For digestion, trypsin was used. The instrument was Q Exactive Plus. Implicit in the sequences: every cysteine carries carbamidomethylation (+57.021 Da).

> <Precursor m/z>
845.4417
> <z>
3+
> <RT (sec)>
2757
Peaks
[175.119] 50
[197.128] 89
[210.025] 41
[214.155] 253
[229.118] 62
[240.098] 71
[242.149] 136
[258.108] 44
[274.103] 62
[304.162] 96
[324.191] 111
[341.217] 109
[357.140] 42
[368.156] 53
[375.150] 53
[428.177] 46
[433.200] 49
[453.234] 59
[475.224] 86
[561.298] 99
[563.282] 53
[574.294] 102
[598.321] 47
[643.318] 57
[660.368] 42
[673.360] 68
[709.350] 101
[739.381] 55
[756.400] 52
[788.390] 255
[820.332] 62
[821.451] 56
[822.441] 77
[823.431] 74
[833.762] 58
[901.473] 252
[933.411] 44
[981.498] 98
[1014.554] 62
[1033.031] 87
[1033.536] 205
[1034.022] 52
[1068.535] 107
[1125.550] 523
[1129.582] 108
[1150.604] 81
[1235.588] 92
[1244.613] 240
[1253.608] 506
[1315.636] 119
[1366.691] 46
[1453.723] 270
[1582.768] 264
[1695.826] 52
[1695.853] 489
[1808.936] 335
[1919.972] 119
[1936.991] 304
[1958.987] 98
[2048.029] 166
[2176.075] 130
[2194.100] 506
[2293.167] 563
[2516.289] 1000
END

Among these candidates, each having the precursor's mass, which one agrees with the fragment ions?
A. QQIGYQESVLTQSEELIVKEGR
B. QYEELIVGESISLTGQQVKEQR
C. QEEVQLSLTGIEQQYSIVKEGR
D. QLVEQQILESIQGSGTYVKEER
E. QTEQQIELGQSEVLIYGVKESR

The answer is D, QLVEQQILESIQGSGTYVKEER. Matched b and y ions by option: 1 for A, 1 for B, 2 for C, 23 for D and 1 for E.

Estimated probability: 0.99
Ions assigned: y(1) = 175.119 | a(2) = 214.155 | int(VE) = 229.118 | int(EQ-H2O) = 240.098 | b(2) = 242.149 | int(EQ) = 258.108 | y(2) = 304.162 | b(3)-NH3 = 324.191 | b(3) = 341.217 | y(3) = 433.200 | b(4)-NH3 = 453.234 | y(4) = 561.298 | y(10) 2+ = 563.282 | b(5) = 598.321 | y(5) = 660.368 | b(6)-NH3 = 709.350 | b(7)-H2O = 821.451 | b(7)-NH3 = 822.441 | y(6) = 823.431 | y(8) = 981.498 | y(18) 2+ = 1033.031 | y(18) 2+ isotope = 1033.536 | y(9) = 1068.535 | y(10) = 1125.550 | b(10)-H2O = 1150.604 | y(11)-H2O = 1235.588 | y(11) = 1253.608 | y(12) = 1366.691 | y(13) = 1453.723 | y(14) = 1582.768 | y(15) = 1695.853 | y(16) = 1808.936 | y(17)-NH3 = 1919.972 | y(17) = 1936.991 | y(18)-NH3 = 2048.029 | y(19)-H2O = 2176.075 | y(19) = 2194.100 | y(20) = 2293.167